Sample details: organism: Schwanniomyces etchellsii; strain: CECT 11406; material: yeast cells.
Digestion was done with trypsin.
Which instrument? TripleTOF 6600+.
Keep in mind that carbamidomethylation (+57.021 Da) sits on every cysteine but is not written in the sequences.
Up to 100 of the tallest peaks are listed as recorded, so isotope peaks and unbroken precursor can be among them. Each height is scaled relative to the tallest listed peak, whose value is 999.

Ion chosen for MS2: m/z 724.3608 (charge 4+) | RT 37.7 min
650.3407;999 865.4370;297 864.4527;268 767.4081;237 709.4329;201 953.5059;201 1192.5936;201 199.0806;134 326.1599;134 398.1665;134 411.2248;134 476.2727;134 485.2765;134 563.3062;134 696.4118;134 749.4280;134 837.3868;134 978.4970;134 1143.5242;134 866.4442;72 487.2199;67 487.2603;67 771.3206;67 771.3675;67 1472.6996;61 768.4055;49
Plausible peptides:
#1 VLSANTQAPFNIESVMNDVDVSSSLTR (about even, 60%)
Peak labels: 485.2765 b5; 563.3062 y5; 650.3407 y6; 749.4280 y7; 767.4081 b8-18; 768.4055 b8-18+i; 864.4527 y8; 865.4370 b9-17; 866.4442 b9-17+i; 1192.5936 y11